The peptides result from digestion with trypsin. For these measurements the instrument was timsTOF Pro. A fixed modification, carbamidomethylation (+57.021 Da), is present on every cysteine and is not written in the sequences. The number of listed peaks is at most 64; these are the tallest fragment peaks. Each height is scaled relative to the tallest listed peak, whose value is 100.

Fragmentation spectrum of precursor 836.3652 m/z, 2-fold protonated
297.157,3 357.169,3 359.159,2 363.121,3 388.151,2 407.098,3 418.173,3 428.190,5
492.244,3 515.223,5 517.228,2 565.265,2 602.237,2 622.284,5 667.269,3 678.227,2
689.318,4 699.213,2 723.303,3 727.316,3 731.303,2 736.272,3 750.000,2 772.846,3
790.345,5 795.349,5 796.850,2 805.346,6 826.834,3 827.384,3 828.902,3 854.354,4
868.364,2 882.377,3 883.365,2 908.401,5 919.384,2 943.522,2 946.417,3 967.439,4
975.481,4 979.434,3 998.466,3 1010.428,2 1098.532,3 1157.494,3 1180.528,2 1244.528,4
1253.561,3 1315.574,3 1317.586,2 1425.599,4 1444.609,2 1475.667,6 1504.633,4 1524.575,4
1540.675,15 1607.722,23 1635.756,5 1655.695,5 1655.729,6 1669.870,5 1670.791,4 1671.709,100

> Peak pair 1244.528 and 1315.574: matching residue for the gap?
The match is alanine (A): gap 71.046, residue mass 71.037.

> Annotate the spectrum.
| m/z | ion |
|---|---|
| 565.265 | y5 |
| 622.284 | y6 +G |
| 882.377 | y8 +EM |
| 1010.428 | y9 +Q |
| 1157.494 | y10 +F |
| 1244.528 | y11 +S |
| 1315.574 | y12 +A |
| 1540.675 | y14 +PQ |
| 428.190 | b4 |
| 515.223 | b5 +S |
| 790.345 | b7 +FQ |
| 919.384 | b8 +E |
| 1180.528 | y11-CH4SO |
| 1425.599 | y13-H2O |
| 1671.709 | parent |

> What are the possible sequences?
* MPQASFQEMGGM(ox)VDK (98%)

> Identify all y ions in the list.
y5, y6, y8, y9, y10, y11, y12 and y14.

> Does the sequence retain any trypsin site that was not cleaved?
No site was missed.

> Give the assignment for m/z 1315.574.
That peak, m/z 1315.574, is y12: the last 12 residues (ASFQEMGGMVDK), charge 1+.

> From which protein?
Albumin 1 (alb1, P21848, Salmo salar), residues 241 to 255 (other genes whose proteins hold it: 11).